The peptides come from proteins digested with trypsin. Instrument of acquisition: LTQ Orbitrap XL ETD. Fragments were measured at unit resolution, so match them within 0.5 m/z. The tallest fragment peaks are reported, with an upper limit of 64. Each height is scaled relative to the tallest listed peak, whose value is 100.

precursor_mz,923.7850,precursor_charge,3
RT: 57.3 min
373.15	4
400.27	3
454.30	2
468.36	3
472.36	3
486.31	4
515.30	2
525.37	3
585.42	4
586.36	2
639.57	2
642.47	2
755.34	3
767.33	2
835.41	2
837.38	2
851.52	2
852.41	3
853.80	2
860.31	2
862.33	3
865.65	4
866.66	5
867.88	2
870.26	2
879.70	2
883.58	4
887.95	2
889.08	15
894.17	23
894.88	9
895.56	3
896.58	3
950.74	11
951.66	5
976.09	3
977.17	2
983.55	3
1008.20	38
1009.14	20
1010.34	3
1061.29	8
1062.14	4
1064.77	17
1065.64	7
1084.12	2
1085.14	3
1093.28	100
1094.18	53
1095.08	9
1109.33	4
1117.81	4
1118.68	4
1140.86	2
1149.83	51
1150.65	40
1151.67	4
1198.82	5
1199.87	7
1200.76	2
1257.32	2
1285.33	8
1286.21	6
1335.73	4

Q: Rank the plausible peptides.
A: VTGDVIGIDLGTTYSC(+57.02)VAVM(+15.99)EGDKPR (prob. 0.99)

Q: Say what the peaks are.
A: 1093.28 [y20(2+)] | 1149.83 [y21(2+)] | 1008.20 [y18(2+)] | 894.17 [y16(2+)] | 1064.77 [y19(2+)] | 950.74 [y17(2+)] | 1285.33 [y24(2+)] | 373.15 [b4] | 585.42 [b6] | 1335.73 [y25(2+)] | 865.65 [y15(2+)] | 400.27 [y3] | 852.41 [b9-H2O] | 983.55 [b10] | 472.36 [b5] | 586.36 [b6 13C] | 454.30 [b5-H2O] | 515.30 [y4] | 642.47 [b7]

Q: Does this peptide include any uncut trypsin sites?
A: None.

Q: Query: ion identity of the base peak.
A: The ion y20(2+) gives the peak at m/z 1093.28; it corresponds to the last 20 residues (GIDLGTTYSCVAVMEGDKPR), charge 2+.